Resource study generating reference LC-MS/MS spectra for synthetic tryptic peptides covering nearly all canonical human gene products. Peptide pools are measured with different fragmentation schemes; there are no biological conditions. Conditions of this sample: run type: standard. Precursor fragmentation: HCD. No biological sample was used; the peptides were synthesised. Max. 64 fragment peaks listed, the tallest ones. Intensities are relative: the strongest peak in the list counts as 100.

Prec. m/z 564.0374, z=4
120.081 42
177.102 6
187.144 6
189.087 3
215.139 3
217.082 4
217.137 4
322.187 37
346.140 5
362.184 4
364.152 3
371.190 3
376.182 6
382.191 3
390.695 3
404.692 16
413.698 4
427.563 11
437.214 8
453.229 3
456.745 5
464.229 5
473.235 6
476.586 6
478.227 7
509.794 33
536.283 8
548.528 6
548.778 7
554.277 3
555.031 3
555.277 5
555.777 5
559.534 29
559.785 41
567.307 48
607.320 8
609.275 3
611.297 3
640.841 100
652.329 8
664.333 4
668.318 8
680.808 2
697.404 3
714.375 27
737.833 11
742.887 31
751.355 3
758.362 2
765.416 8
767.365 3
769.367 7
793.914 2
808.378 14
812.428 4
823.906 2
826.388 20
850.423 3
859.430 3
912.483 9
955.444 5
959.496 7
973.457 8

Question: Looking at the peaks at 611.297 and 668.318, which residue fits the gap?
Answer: Taking the difference yields 57.021, in agreement with glycine (G), residue mass 57.021.

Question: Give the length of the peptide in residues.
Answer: It contains 21 residues.

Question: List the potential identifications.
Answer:
1) MLHATGGTGFFDARALAVDFR - high, 99%

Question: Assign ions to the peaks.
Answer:
120.081: F immonium
217.137: a2+
322.187: y2+
376.182: b8-H2O++
382.191: b3+
404.692: b9-H2O++
413.698: b9++
427.563: y11+++
437.214: y3+
453.229: b4+
476.586: y12+++
478.227: b10-H2O++
509.794: y9++
536.283: y4+
554.277: b5+
559.534: precursor-H2O++++
559.785: precursor-NH3++++
567.307: y10++
607.320: y5+
609.275: b12-H2O++
611.297: b6+
640.841: y11++
668.318: b7+
714.375: y12++
742.887: y13++
751.355: b8-H2O+
758.362: b15-H2O++
767.365: b15++
769.367: b8+
808.378: b9-H2O+
823.906: b16++
826.388: b9+
859.430: b17++
955.444: b10-H2O+
973.457: b10+

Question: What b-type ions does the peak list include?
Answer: b3, b4, b5, b6, b7, b8, b9, b10, b15, b16 and b17.